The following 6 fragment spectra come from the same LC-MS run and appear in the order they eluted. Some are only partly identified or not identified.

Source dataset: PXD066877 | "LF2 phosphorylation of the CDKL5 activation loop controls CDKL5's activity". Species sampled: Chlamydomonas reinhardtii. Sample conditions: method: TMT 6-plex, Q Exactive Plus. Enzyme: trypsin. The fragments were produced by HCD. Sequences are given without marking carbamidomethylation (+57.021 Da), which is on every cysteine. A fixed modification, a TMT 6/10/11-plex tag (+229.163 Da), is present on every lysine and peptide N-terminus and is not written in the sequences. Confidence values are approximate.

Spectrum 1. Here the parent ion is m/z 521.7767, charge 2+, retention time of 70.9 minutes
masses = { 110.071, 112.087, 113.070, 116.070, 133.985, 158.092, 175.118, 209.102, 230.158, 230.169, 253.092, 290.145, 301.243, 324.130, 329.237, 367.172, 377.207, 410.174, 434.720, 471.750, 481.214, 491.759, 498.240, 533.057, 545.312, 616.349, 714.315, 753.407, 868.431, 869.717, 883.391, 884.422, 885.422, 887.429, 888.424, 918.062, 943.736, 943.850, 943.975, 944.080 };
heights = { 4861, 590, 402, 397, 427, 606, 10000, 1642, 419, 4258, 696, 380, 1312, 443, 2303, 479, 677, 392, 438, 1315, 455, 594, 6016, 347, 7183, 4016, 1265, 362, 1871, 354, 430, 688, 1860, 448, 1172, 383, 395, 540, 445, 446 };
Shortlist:
1) VTDAHDR: 75%
2) something unlisted: 25%
Assigned peaks: 175.118 y1 +R | 290.145 y2 +D | 498.240 y4 +AH | 714.315 y6 +TD | 329.237 b1 +V | 545.312 b3 +TD | 616.349 b4 +A | 753.407 b5 +H | 377.207 b5^2 | 868.431 b6 +D | 434.720 b6^2 | 158.092 y1-17 | 410.174 y3-17 | 481.214 y4-17 | 301.243 a1 | 209.102 int. AH | 253.092 int. HD | 324.130 int. DAH | 110.071 imm(H) | 112.087 imm(R-17) | 230.169 whole tag

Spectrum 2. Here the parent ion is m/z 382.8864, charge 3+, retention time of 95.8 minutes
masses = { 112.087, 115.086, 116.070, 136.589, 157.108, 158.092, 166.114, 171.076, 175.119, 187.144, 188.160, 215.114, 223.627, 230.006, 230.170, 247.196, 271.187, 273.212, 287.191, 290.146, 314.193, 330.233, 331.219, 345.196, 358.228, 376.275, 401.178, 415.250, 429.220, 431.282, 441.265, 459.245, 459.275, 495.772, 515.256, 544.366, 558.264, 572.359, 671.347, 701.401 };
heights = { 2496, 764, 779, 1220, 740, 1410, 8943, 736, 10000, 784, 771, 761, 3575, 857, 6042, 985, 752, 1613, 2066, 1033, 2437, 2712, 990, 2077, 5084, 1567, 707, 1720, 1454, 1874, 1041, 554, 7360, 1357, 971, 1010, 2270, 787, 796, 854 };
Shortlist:
1) GATIEDRR: 98%
Assigned peaks: 175.119 y1 +R | 331.219 y2 +R | 166.114 y2^2 | 223.627 y3^2 +D | 287.191 b1 +G | 358.228 b2 +A | 459.275 b3 +T | 572.359 b4 +I | 701.401 b5 +E | 157.108 y1-18 | 158.092 y1-17 | 314.193 y2-17 | 429.220 y3-17 | 215.114 y3-17^2 | 558.264 y4-17 | 671.347 y5-17 | 441.265 b3-18 | 330.233 a2 | 431.282 a3 | 544.366 a4 | 401.178 int. EDR | 112.087 imm(R-17) | 230.170 whole tag

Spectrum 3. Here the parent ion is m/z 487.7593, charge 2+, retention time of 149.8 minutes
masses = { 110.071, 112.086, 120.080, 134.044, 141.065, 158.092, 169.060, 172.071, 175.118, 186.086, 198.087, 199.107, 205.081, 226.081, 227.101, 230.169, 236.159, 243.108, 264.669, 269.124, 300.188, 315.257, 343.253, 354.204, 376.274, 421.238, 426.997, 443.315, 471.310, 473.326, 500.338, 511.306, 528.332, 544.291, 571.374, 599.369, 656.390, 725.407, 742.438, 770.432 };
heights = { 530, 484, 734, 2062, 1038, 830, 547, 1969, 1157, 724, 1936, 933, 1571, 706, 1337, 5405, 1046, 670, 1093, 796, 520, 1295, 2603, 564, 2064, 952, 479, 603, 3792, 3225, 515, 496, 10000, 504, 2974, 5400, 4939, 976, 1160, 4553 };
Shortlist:
1) LQGAGNAD: 98%
Assigned peaks: 134.044 y1 +D | 205.081 y2 +A | 343.253 b1 +L | 471.310 b2 +Q | 528.332 b3 +G | 599.369 b4 +A | 656.390 b5 +G | 770.432 b6 +N | 511.306 b3-17 | 315.257 a1 | 443.315 a2 | 500.338 a3 | 571.374 a4 | 742.438 a6 | 158.092 int. QG-28 | 172.071 int. GN | 186.086 int. QG | 243.108 int. AGN | 230.169 whole tag

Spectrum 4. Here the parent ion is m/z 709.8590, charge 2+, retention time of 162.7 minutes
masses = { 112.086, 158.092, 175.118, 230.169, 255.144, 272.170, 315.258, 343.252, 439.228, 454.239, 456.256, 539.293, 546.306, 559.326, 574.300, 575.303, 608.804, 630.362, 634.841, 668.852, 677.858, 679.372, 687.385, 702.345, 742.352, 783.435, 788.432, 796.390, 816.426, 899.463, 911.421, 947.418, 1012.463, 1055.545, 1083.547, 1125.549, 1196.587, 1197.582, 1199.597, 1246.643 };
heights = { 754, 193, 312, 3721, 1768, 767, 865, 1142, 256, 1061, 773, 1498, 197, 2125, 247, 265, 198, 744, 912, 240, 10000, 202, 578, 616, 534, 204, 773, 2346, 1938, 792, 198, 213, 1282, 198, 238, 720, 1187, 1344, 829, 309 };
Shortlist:
1) ITDAGEM[Oxidation]PSPR: 95%
Assigned peaks: 175.118 y1 +R | 272.170 y2 +P | 456.256 y4 +PS | 343.252 b1 +I | 559.326 b3 +TD | 630.362 b4 +A | 687.385 b5 +G | 816.426 b6 +E | 158.092 y1-17 | 255.144 y2-17 | 439.228 y4-17 | 539.293 y5-64 | 796.390 y8-64 | 911.421 y9-64 | 1012.463 y10-64 | 899.463 b7-64 | 1083.547 b9-64 | 315.258 a1 | 788.432 a6 | 677.858 prec-64^2 | 112.086 imm(R-17) | 230.169 whole tag

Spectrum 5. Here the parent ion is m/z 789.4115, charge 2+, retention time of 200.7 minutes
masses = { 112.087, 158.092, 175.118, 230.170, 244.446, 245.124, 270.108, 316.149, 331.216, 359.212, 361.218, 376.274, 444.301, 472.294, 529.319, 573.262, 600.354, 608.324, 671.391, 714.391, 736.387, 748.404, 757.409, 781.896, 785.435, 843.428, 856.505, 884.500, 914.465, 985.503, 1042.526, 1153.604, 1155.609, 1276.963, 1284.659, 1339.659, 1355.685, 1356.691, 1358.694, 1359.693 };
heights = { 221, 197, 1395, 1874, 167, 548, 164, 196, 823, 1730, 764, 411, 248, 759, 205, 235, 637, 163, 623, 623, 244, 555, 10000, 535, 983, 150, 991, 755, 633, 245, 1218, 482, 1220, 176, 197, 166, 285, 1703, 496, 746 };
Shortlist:
1) ELGAANVM[Oxidation]GEVSR: 99%
Assigned peaks: 175.118 y1 +R | 361.218 y3 +VS | 359.212 b1 +E | 472.294 b2 +L | 529.319 b3 +G | 600.354 b4 +A | 671.391 b5 +A | 785.435 b6 +N | 884.500 b7 +V | 158.092 y1-17 | 245.124 y2-17 | 843.428 y8-64 | 914.465 y9-64 | 985.503 y10-64 | 1042.526 y11-64 | 1155.609 y12-64 | 1153.604 b10-64 | 331.216 a1 | 444.301 a2 | 856.505 a7 | 757.409 prec-64^2 | 316.149 int. EVS | 112.087 imm(R-17) | 230.170 whole tag

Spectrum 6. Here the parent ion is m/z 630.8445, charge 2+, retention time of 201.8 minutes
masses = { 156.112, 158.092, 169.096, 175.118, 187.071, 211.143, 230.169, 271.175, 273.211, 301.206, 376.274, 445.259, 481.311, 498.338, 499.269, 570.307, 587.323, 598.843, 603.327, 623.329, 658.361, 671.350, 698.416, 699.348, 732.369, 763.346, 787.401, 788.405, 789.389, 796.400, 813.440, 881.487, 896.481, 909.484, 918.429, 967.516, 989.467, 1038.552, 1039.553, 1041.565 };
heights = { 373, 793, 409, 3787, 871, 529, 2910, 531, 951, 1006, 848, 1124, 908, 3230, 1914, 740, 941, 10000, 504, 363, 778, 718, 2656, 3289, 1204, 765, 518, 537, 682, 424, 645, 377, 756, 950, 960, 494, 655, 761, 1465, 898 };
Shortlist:
1) AM[Oxidation]DAEPLLR: 90%
Assigned peaks: 175.118 y1 +R | 498.338 y4 +PLL | 698.416 y6 +AE | 813.440 y7 +D | 301.206 b1 +A | 763.346 b5 | 158.092 y1-17 | 271.175 y2-17 | 481.311 y4-17 | 896.481 y8-64 | 499.269 b3-64 | 570.307 b4-64 | 699.348 b5-64 | 796.400 b6-64 | 909.484 b7-64 | 273.211 a1 | 598.843 prec-64^2 | 230.169 whole tag
Further peaks fit a co-eluting peptide: TSAGGEGEAIEAGGAVAGR [z=3] - 587.323 y7 | 603.327 b5 | 658.361 y8 | 732.369 b6 | 787.401 y9 | 789.389 b7 | 918.429 b8 | 989.467 b9